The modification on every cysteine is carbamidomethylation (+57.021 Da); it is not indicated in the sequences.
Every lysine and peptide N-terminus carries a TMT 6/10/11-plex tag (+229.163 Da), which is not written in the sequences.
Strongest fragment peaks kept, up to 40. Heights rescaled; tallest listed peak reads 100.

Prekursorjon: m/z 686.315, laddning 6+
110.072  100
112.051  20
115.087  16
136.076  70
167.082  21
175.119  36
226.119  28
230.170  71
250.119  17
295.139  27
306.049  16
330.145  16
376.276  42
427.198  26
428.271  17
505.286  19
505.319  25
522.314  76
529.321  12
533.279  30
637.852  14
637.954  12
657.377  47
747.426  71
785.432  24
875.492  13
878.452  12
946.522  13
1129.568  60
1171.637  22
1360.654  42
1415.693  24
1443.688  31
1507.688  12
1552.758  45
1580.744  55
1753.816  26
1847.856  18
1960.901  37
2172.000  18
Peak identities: 175.119 y1, 522.314 y4, 747.426 y6, 875.492 y7, 946.522 y8, 1171.637 y10, 533.279 b3, 1129.568 b8, 1360.654 b11, 1507.688 b12, 1580.744 y13-H2O, 1443.688 b12-CH4SO, 1960.901 b16-CH4SO, 505.286 a3, 226.119 int PQ, 110.072 immonium H, 136.076 immonium Y, 230.170 intact tag
Candidate peptides:
1) SSEPVREDSSGM[Oxidation]HHENQTYPPYS[Phospho]PQAQPQPIHR as its M+1 isotope - 55%
2) SSEPVREDSSGM[Oxidation]HHENQTYPPY[Phospho]SPQAQPQPIHR as its M+1 isotope - 15%
3) SSEPVREDSSGM[Oxidation]HHENQTY[Phospho]PPYSPQAQPQPIHR as its M+1 isotope - 10%
4) SSEPVREDSSGM[Oxidation]HHENQT[Phospho]YPPYSPQAQPQPIHR as its M+1 isotope - 5%
Taxon: Homo sapiens
Neutral mass: 4111.846 Da (M+1 peak)

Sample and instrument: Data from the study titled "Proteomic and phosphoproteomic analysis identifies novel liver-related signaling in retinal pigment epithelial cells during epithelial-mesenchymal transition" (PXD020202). The biological source of the sample is Homo sapiens. The sample: strain: hiPSC-derived retinal pigment epithelium (from IMR-90 fibroblast iPSCs); material: cells. The digest was prepared with trypsin. Analysis was carried out on Q Exactive. The software merged each recognised isotope cluster into one peak at charge 1.